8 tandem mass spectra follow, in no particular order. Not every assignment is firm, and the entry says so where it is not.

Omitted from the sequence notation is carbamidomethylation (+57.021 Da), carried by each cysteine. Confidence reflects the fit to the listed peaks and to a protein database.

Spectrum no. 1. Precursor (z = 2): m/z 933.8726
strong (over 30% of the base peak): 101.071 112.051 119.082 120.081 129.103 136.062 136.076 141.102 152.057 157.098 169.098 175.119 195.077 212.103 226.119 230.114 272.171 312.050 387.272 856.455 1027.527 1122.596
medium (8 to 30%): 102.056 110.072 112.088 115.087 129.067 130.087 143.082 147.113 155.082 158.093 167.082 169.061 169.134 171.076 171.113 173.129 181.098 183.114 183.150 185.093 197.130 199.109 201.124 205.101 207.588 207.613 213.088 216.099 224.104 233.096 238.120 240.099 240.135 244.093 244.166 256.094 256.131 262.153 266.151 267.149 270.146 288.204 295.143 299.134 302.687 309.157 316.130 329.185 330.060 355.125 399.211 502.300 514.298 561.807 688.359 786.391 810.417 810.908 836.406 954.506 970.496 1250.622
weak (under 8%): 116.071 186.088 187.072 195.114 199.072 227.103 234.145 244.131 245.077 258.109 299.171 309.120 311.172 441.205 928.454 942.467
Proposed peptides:
* TMT(+79.97)SST(+79.97)AGNPAADDLRV: 0.20
* TMTSS(+79.97)T(+79.97)AGNPAADDLRV: 0.15
* TMT(+79.97)SS(+79.97)TAGNPAADDLRV: 0.15
* TMT(+79.97)S(+79.97)STAGNPAADDLRV: 0.15
The doubt is over which residue is modified.
Annotation (first sequence): {"112.088": "imm(R-NH3)", "205.101": "a(2)", "233.096": "b(2)", "316.130": "b(3)-H3PO4", "387.272": "y(3)", "502.300": "y(4)", "688.359": "y(6)", "856.455": "y(8)", "970.496": "y(9)", "1027.527": "y(10)"}

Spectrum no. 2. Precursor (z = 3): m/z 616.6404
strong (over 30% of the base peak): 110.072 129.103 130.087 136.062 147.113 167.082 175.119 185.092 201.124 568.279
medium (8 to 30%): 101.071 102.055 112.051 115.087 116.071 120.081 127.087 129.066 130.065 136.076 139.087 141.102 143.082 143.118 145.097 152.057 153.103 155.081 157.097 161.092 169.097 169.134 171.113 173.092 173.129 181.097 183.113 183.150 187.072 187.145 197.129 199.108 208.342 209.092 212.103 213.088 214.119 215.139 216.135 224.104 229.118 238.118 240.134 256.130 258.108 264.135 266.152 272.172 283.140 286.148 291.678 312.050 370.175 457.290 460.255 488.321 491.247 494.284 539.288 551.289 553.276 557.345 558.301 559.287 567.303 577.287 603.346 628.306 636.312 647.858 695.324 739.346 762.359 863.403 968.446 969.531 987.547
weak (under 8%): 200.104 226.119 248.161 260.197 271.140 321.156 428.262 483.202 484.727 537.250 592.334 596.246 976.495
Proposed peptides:
* VEGTPT(+79.97)PVTSHTTSIIK: 0.55
* VEGT(+79.97)PTPVTSHTTSIIK: 0.35
The doubt is over which residue is modified.
Annotation (first sequence): {"102.055": "imm(E)", "110.072": "imm(H)", "129.103": "y(1)-H2O", "130.087": "y(1)-NH3", "147.113": "y(1)", "187.145": "y(3)++", "201.124": "a(2)", "229.118": "b(2)", "260.197": "y(2)", "592.334": "y(11)++", "969.531": "y(9)-H2O", "987.547": "y(9)"}

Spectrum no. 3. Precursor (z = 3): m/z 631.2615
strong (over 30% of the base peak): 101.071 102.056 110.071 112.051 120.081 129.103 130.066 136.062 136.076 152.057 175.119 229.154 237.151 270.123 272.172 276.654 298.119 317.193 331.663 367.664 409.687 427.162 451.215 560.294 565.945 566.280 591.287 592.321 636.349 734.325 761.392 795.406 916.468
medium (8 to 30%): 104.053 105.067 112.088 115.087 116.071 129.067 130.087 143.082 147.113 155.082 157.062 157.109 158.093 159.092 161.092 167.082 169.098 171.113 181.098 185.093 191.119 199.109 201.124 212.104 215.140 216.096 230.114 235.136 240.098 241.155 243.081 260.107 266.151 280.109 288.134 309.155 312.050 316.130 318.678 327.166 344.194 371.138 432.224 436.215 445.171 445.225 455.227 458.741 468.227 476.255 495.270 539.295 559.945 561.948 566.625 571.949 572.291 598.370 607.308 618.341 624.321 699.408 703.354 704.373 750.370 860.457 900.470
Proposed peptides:
* RRSS(+79.97)TFS(+79.97)DYSLDAAR: 0.35
* RRS(+79.97)STFS(+79.97)DYSLDAAR: 0.25
* RRSS(+79.97)T(+79.97)FSDYSLDAAR: 0.10
* RRS(+79.97)ST(+79.97)FSDYSLDAAR: 0.05
The doubt is over which residue is modified.
Annotation (first sequence): {"112.088": "imm(R-NH3)", "120.081": "imm(F)", "136.076": "imm(Y)", "157.109": "b(2)++", "158.093": "y(1)-NH3", "175.119": "y(1)", "235.136": "b(4)-H3PO4++", "317.193": "y(3)", "432.224": "y(4)", "795.406": "y(7)"}

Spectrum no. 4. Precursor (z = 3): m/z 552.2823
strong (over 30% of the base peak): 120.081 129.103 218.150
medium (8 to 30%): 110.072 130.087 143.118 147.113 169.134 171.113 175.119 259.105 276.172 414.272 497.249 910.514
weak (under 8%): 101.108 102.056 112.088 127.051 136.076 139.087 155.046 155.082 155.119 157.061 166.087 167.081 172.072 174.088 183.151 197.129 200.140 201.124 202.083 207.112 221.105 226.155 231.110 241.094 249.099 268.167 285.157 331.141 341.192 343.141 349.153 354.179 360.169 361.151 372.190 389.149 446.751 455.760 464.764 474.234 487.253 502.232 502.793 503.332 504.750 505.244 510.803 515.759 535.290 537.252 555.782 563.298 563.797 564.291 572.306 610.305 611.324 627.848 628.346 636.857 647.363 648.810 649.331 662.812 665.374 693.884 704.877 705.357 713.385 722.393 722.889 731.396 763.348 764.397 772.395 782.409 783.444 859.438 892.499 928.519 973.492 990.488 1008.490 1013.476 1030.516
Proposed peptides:
* LGNSFKPSRSS(+79.97)PVAK: 0.75
* LGNSFKPSRS(+79.97)SPVAK: 0.15
* LGNSFKPS(+79.97)RSSPVAK: 0.10
The doubt is over which residue is modified.
Annotation (first sequence): {"101.108": "imm(K)", "112.088": "imm(R-NH3)", "120.081": "imm(F)", "129.103": "y(1)-H2O", "130.087": "y(1)-NH3", "143.118": "a(2)", "147.113": "y(1)", "171.113": "b(2)", "200.140": "y(2)-H2O", "201.124": "y(2)-NH3", "218.150": "y(2)", "241.094": "internal GNS-H2O", "259.105": "internal GNS", "268.167": "internal PVA", "285.157": "b(3)", "331.141": "internal NSF-H2O", "341.192": "internal PSR", "349.153": "internal NSF", "354.179": "b(4)-H2O", "372.190": "b(4)", "414.272": "y(4)", "455.760": "y(9)-H3PO4++", "502.232": "b(5)-NH3", "504.750": "y(9)++", "572.306": "b(11)-H3PO4++", "636.857": "y(12)-H3PO4++", "693.884": "y(13)-H3PO4++", "722.393": "y(14)-H3PO4++", "722.889": "y(14)-H3PO4++ isotope", "910.514": "y(9)-H3PO4", "990.488": "y(9)-H2O", "1008.490": "y(9)"}

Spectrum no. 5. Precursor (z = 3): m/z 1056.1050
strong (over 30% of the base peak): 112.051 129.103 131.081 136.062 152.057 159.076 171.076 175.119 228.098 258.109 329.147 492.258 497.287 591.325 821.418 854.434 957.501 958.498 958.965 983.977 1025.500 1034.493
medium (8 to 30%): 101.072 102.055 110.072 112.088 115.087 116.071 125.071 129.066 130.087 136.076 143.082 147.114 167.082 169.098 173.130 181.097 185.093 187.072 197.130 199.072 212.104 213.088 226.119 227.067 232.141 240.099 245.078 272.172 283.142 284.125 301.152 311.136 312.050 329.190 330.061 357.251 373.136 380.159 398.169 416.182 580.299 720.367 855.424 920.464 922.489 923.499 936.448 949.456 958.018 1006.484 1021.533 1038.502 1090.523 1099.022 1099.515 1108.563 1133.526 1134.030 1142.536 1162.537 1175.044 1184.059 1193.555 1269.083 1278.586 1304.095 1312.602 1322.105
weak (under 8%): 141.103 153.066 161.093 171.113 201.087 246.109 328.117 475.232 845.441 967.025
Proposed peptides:
* SASTSS(+79.97)TT(+79.97)SETGSDRPMGSASTVTEVPYGR: 0.15
* SASTSS(+79.97)TTS(+79.97)ETGSDRPMGSASTVTEVPYGR: 0.10
* SASTSS(+79.97)T(+79.97)TSETGSDRPMGSASTVTEVPYGR: 0.10
* SASTSST(+79.97)T(+79.97)SETGSDRPMGSASTVTEVPYGR: 0.10
The doubt is over which residue is modified.
Annotation (first sequence): {"102.055": "imm(E)", "112.088": "imm(R-NH3)", "131.081": "a(2)", "136.076": "imm(Y)", "159.076": "b(2)", "175.119": "y(1)", "228.098": "b(3)-H2O", "232.141": "y(2)", "246.109": "b(3)", "329.147": "b(4)-H2O", "416.182": "b(5)-H2O", "475.232": "y(4)-NH3", "492.258": "y(4)", "591.325": "y(5)", "720.367": "y(6)", "821.418": "y(7)", "854.434": "y(16)++", "983.977": "y(19)++", "1021.533": "y(9)", "1025.500": "y(20)-H2O++", "1034.493": "y(20)++", "1099.022": "y(21)++", "1099.515": "y(21)++ isotope", "1108.563": "y(10)", "1133.526": "y(22)-H2O++", "1134.030": "y(22)-NH3++", "1142.536": "y(22)++", "1184.059": "y(23)-H3PO4++"}

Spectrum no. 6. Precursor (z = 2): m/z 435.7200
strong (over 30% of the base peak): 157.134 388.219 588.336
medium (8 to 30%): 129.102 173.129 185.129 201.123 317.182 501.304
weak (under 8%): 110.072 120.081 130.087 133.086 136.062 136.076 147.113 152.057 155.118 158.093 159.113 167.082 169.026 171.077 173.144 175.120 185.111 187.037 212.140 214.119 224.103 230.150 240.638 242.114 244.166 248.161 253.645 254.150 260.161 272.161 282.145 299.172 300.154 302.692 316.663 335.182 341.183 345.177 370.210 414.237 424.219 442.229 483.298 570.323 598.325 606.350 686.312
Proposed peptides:
* ALSLAS(+79.97)TK: 0.98
Annotation: {"129.102": "y(1)-H2O", "130.087": "y(1)-NH3", "147.113": "y(1)", "157.134": "a(2)", "173.129": "internal LS-CO", "185.129": "b(2)", "201.123": "internal LS", "230.150": "y(2)-H2O", "244.166": "a(3)", "248.161": "y(2)", "254.150": "b(3)-H2O", "272.161": "b(3)", "317.182": "y(3)-H3PO4", "388.219": "y(4)-H3PO4", "501.304": "y(5)-H3PO4", "588.336": "y(6)-H3PO4", "686.312": "y(6)"}

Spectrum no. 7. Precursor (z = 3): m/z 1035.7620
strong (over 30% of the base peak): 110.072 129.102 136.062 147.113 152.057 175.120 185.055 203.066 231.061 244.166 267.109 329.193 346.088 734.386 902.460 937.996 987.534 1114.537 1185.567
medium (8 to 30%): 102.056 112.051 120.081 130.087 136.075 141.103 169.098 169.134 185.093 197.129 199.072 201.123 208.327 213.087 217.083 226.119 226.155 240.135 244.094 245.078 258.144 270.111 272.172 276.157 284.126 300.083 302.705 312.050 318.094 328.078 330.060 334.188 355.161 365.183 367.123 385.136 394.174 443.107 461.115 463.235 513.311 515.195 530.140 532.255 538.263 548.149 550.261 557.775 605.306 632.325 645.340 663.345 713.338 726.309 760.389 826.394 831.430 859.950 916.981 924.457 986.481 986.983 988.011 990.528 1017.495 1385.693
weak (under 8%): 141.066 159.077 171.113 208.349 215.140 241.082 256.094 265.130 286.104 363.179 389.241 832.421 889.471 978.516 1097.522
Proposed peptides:
* DDDDSES(+79.97)ADEVPVHESLAPDAAQNEIEK: 0.95
Annotation: {"102.056": "imm(E)", "110.072": "imm(H)", "129.102": "y(1)-H2O", "130.087": "y(1)-NH3", "147.113": "y(1)", "203.066": "a(2)", "231.061": "b(2)", "258.144": "y(2)-H2O", "276.157": "y(2)", "284.126": "internal APD", "318.094": "a(3)", "328.078": "b(3)-H2O", "334.188": "internal PVH", "346.088": "b(3)", "355.161": "internal APDA", "389.241": "y(3)", "443.107": "b(4)-H2O", "461.115": "b(4)", "530.140": "b(5)-H2O", "548.149": "b(5)", "550.261": "internal PVHES", "557.775": "y(10)++", "632.325": "y(5)", "663.345": "internal PVHESL", "760.389": "y(6)", "826.394": "y(15)++", "831.430": "y(7)", "902.460": "y(8)", "924.457": "y(17)++", "1017.495": "y(9)", "1097.522": "y(10)-NH3", "1114.537": "y(10)", "1185.567": "y(11)", "1385.693": "y(13)"}

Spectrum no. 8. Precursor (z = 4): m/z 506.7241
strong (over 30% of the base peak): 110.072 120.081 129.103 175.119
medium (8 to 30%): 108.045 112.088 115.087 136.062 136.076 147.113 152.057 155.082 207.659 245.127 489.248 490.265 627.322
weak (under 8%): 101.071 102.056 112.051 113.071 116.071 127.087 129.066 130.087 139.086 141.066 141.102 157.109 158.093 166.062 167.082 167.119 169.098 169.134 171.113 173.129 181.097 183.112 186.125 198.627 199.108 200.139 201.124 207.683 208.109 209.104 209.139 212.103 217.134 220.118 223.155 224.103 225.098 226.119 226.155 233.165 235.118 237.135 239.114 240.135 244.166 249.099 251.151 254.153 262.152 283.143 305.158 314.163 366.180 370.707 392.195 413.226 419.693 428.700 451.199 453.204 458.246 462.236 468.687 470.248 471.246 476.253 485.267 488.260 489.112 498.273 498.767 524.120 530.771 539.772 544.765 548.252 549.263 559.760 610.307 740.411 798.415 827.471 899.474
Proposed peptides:
* RRT(+79.97)EES(+79.97)DIHIHSIDR: 0.99
Annotation: {"102.056": "imm(E)", "110.072": "imm(H)", "112.088": "imm(R-NH3)", "157.109": "b(2)++", "158.093": "y(1)-NH3", "175.119": "y(1)", "198.627": "b(3)-H3PO4++", "305.158": "y(5)-H2O++", "314.163": "y(5)++", "366.180": "internal DIH", "370.707": "y(6)++", "468.687": "b(7)-H3PO4++", "490.265": "y(4)", "627.322": "y(5)", "740.411": "y(6)"}

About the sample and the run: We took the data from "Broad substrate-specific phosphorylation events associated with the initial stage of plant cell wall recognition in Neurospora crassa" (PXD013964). Taxonomy: Neurospora crassa. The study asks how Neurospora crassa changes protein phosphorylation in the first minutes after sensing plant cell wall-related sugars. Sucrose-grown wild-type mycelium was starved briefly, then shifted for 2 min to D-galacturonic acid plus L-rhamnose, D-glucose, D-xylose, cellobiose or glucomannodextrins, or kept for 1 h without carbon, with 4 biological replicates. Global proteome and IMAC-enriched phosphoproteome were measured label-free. Enzymatic digestion was performed using trypsin. These spectra were measured on Q Exactive.